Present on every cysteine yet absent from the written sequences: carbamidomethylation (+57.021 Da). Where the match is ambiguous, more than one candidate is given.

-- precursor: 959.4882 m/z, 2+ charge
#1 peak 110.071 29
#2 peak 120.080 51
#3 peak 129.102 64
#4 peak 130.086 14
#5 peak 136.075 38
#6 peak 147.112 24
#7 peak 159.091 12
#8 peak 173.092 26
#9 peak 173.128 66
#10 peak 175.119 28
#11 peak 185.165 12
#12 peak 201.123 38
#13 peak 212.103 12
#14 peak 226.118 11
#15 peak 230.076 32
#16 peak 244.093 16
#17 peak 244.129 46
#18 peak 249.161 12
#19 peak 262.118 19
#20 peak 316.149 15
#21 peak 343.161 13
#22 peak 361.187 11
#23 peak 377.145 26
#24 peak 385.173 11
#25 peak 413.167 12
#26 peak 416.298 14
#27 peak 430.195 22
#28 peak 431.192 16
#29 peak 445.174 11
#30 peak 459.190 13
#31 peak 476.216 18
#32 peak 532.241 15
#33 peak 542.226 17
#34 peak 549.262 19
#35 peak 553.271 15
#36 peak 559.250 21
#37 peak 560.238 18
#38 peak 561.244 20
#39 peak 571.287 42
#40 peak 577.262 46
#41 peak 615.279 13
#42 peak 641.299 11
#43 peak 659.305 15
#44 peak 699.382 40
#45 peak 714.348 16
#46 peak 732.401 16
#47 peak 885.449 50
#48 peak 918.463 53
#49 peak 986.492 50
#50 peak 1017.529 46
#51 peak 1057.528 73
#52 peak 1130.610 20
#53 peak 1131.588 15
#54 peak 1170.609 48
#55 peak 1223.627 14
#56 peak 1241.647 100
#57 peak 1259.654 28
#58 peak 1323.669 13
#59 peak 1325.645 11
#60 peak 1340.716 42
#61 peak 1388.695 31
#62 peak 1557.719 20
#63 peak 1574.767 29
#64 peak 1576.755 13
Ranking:
  TVDNFVALATGEKGFGYK selected as M+1 | fairly high, 90%
Modifications: none; Elemental formula: C88H133N21O27; Calculated mass: 1915.9680 Da; Matched intensity: 62%; Cleavages seen: 12 of 17; Protein match: Peptidyl-prolyl cis-trans isomerase B (PPIB, P23284); Residues: 72-89; Taxon: Homo sapiens; Measured neutral mass: 1916.962 Da (M+1 peak)
Peak assignments:
147.112 → y1 +K
571.287 → y5
699.382 → y6 +K
885.449 → y8 +GE
986.492 → y9 +T
1057.528 → y10 +A
1170.609 → y11 +L
1241.647 → y12 +A
1340.716 → y13 +V
201.123 → b2 +TV
316.149 → b3 +D
430.195 → b4 +N
577.262 → b5 +F
129.102 → y1-H2O
130.086 → y1-NH3
413.167 → b4-NH3
559.250 → b5-H2O
560.238 → b5-NH3
659.305 → b6-NH3
173.128 → a2
549.262 → a5
173.092 → internal-AT
230.076 → internal-DN
262.118 → internal-NF
361.187 → internal-NFV
377.145 → internal-DNF
476.216 → internal-VDNF
120.080 → Imm-F
136.075 → Imm-Y
561.244 → b5-NH3 iso1

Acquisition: Sample from Homo sapiens. Recorded for this sample: strain: HEK293T; material: cells; genotype: control vector; treatment: control (empty vector); extract: anti-Flag immunoprecipitation. Enzymatic digestion was performed using trypsin. The mass spectrometer used was Orbitrap Fusion Lumos, with HCD as the fragmentation method.